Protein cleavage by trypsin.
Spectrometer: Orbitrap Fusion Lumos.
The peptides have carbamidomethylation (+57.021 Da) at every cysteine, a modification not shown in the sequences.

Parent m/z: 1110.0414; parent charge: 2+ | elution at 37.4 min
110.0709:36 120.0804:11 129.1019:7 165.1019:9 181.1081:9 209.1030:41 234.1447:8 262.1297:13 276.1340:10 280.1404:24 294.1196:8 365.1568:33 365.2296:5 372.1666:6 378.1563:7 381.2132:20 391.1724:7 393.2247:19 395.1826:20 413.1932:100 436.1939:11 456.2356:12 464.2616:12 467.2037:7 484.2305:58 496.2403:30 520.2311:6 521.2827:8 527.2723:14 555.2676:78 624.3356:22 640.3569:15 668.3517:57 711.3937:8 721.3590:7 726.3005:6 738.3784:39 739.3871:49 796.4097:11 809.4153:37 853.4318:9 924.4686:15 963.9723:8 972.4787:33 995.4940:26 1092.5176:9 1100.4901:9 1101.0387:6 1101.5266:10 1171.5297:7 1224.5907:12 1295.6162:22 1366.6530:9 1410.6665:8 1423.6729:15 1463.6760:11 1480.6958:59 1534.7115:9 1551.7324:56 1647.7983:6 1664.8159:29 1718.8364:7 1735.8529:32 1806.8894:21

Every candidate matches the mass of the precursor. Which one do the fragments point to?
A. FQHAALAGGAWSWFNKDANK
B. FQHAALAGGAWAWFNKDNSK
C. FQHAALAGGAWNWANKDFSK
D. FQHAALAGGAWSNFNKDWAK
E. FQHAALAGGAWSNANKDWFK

(C)
The counts of b and y ions that match are 18 for A, 19 for B, 27 for C, 18 for D and 18 for E.

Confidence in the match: very strong
Fragment ions:
234.1447: y2
381.2132: y3
496.2403: y4
624.3356: y5
738.3784: y6
809.4153: y7
995.4940: y8
1295.6162: y10
1366.6530: y11
1423.6729: y12
1480.6958: y13
1551.7324: y14
1664.8159: y15
1735.8529: y16
1806.8894: y17
972.4787: y18++
276.1340: b2
413.1932: b3
484.2305: b4
555.2676: b5
668.3517: b6
739.3871: b7
796.4097: b8
853.4318: b9
924.4686: b10
1224.5907: b12
1410.6665: b13
129.1019: y1-H2O
1534.7115: y14-NH3
1647.7983: y15-NH3
1718.8364: y16-NH3
963.9723: y18-NH3++
395.1826: b3-H2O
467.2037: b4-NH3
456.2356: a4
527.2723: a5
640.3569: a6
711.3937: a7
1101.0387: p-H2O++
1101.5266: p-NH3++
181.1081: HA-CO internal
209.1030: HA internal
280.1404: HAA internal
372.1666: AWN internal
393.2247: HAAL internal
110.0709: H immonium
120.0804: F immonium